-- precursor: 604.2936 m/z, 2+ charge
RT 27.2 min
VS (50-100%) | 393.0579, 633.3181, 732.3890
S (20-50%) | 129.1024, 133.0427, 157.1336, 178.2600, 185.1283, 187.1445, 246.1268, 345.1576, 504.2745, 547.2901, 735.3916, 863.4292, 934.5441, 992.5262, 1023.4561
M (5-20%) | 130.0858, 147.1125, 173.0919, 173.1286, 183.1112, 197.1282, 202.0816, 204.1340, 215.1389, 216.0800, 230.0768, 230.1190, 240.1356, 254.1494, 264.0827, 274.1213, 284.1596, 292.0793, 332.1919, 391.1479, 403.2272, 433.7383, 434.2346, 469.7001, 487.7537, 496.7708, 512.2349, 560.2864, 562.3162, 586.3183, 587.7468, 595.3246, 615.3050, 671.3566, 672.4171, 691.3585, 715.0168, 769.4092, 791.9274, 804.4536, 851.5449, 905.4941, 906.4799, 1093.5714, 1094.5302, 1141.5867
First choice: LAC(cam)MVETAQGK
Est. probability: 99%
Modifications: carbamidomethylation on C3 | Chemical formula: C49H86N14O17S2 | Monoisotopic mass: 1206.5737 Da | Precursor error: -0.9 ppm | Matched intensity: 41% | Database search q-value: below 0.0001 | Source protein: ATP-dependent RNA helicase DHX29 (Dhx29, Q6PGC1) | Location: 1239-1249 | Protein's organism: Mus musculus
Peaks accounted for: y1-H2O at 129.1024, y1-NH3 at 130.0858, Imm-C(cam) at 133.0427, y1 at 147.1125, a2 at 157.1336, b2 at 185.1283, y2 at 204.1340, y3 at 332.1919, b3 at 345.1576, int. C(cam)MV at 391.1479, y4 at 403.2272, y5 at 504.2745, y9++ at 512.2349, y6-H2O at 615.3050, y6 at 633.3181, y7 at 732.3890, y8 at 863.4292, y9 at 1023.4561

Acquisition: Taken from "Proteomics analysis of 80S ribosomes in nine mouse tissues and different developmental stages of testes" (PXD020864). Taxon: Mus musculus. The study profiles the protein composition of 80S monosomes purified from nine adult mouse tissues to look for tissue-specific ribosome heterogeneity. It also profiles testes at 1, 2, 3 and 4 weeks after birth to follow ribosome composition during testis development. Conditions of this sample: material: kidney; time: adult; extract: 80S ribosome (monosome) proteins. Proteolysis: trypsin. MS instrument: Orbitrap Fusion Lumos | fragmentation: HCD.